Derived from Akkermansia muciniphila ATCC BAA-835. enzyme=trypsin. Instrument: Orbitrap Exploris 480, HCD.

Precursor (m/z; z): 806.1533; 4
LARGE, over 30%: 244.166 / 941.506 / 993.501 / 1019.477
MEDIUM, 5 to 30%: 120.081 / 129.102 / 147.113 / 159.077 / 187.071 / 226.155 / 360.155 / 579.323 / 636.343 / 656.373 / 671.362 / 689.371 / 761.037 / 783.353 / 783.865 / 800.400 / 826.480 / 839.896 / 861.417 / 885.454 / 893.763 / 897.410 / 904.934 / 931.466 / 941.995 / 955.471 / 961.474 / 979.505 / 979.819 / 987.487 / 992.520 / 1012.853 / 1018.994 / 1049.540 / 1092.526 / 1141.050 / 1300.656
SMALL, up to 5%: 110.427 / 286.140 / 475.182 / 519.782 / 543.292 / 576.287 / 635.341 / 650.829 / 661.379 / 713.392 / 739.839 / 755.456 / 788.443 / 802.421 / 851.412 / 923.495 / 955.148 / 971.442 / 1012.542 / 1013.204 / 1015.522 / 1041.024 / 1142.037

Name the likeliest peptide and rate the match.
DAVTRLGLDPFDLSGETHRMHAMQLADPK
Estimated confidence: 99%

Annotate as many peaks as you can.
{"120.081": "imm. F", "129.102": "y1-H2O", "147.113": "y1", "159.077": "a2", "187.071": "b2", "226.155": "y2-H2O", "244.166": "y2", "286.140": "b3", "360.155": "internal DPF", "475.182": "internal DPFD", "519.782": "b10++", "543.292": "b5", "650.829": "b12++", "656.373": "b6", "671.362": "y6", "713.392": "b7", "761.037": "y20+++", "802.421": "y7", "826.480": "b8", "861.417": "y15++", "885.454": "b17-H2O++", "893.763": "b24+++", "904.934": "y16++", "923.495": "b9-H2O", "931.466": "b25+++", "941.506": "b9", "955.148": "b26+++", "961.474": "y17++", "979.505": "y26+++", "993.501": "y9-NH3", "1018.994": "y18++", "1041.024": "b19++", "1092.526": "y19++", "1141.050": "y20++", "1300.656": "b12"}